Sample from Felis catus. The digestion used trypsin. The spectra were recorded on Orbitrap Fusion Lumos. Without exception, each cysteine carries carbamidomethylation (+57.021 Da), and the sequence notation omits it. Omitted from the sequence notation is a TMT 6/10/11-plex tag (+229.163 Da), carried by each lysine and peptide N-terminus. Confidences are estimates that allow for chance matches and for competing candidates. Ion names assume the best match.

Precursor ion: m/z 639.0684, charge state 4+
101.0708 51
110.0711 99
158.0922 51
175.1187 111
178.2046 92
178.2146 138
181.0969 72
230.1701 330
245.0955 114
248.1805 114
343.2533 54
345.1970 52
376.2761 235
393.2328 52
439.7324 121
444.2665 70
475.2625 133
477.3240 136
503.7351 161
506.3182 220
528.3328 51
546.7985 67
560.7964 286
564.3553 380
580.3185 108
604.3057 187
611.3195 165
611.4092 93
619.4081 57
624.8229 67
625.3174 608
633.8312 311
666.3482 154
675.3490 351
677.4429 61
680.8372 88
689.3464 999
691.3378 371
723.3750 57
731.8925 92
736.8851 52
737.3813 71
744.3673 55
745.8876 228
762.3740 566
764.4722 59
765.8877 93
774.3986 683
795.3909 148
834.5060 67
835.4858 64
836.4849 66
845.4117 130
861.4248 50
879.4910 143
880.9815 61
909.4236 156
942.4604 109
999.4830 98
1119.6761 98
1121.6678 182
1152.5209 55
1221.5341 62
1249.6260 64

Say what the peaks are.
y1 +R = 175.1187, y4 +TQA = 475.2625, y5 +E = 604.3057, y6 +S = 691.3378, y7 +A = 762.3740, y9++ +PM[+15.9949] = 503.7351, b5++ = 439.7324, b7++ +LE = 560.7964, b8 +E = 1249.6260, b8++ = 625.3174, b9++ +Q = 689.3464, b10++ +L = 745.8876, b11++ +G = 774.3986, y1-NH3 = 158.0922, y7-H2O = 744.3673, y8-CH4SO = 845.4117, y9-CH4SO = 942.4604, y10-CH4SO = 999.4830, b5-NH3 = 861.4248, b9-NH3++ = 680.8372, b10-H2O++ = 736.8851, b10-NH3++ = 737.3813, b11-NH3++ = 765.8877, PM[+15.9949] internal = 245.0955, immonium Q = 101.0708, tag ion = 230.1701

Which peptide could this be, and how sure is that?
AYREELEEQLGPM[+15.9949]ASETQAR
Probability: 99%

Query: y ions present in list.
y1, y4, y5, y6, y7 and y9.

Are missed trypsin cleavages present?
The number of missed sites is 1: after R3.

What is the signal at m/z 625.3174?
m/z 625.3174 represents b8++, namely the first 8 residues (AYREELEE), charge 2+.